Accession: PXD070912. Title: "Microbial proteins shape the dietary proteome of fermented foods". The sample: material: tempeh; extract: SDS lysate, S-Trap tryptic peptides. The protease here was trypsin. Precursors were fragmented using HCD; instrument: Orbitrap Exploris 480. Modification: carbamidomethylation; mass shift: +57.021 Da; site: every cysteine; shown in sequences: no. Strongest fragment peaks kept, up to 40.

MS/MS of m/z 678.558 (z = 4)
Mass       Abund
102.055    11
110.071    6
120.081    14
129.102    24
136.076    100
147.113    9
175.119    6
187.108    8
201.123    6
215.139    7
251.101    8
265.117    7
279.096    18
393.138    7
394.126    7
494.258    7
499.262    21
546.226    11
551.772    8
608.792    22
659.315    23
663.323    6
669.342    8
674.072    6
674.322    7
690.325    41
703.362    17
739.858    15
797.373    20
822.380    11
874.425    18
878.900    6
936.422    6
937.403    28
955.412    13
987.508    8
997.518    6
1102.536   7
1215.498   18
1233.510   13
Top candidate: EYDRIYDYDVYNDLGNPDKSEK (99%)
PTMs: none; Monoisotopic mass: 2710.2035 Da; Explained intensity: 83%; Backbone bonds with an ion: 11 of 21; Precursor neutral mass: 2710.203 Da; Stretches of unproven order: E1-Y6, G15-N16, P17-E21
Annotated peaks:
  147.113 y1
  703.362 y6
  874.425 y8
  987.508 y9
  494.258 y9^2
  1102.536 y10
  551.772 y10^2
  608.792 y11^2
  690.325 y12^2
  739.858 y13^2
  797.373 y14^2
  878.900 y15^2
  936.422 y16^2
  955.412 b7
  1233.510 b9
  129.102 y1-18
  546.226 b4-18
  659.315 b5-18
  822.380 b6-18
  937.403 b7-18
  1215.498 b9-18
  102.055 a1
  265.117 a2
  251.101 int YD-28
  279.096 int YD
  393.138 int YND
  394.126 int DYD
  136.076 imm. Y